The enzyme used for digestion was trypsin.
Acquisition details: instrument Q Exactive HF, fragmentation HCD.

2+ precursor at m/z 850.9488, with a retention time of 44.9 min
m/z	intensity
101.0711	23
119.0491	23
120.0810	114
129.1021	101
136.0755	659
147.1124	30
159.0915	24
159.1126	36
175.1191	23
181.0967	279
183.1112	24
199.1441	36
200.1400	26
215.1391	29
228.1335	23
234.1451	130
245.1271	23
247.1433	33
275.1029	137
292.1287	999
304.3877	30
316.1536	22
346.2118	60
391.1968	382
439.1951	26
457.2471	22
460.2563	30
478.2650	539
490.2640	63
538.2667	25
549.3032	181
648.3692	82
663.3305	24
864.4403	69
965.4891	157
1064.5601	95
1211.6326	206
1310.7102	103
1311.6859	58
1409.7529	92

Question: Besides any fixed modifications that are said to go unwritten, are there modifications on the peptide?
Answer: Negative.

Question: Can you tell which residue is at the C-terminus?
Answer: Lysine, symbol K.

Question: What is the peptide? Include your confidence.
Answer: YQVVFVTSEVAPFSK (firm)

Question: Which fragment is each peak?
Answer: [(101.0711, "immonium Q"), (120.0810, "immonium F"), (129.1021, "y1-18"), (136.0755, "immonium Y"), (147.1124, "y1"), (199.1441, "internal VV"), (200.1400, "internal QV-28"), (228.1335, "internal QV"), (234.1451, "y2"), (245.1271, "internal PF"), (247.1433, "internal VF"), (275.1029, "b2-17"), (292.1287, "b2"), (346.2118, "internal VVF"), (391.1968, "b3"), (460.2563, "y4-18"), (478.2650, "y4"), (490.2640, "b4"), (549.3032, "y5"), (648.3692, "y6"), (864.4403, "y8"), (965.4891, "y9"), (1064.5601, "y10"), (1211.6326, "y11"), (1310.7102, "y12"), (1409.7529, "y13")]

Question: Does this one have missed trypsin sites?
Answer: It has none.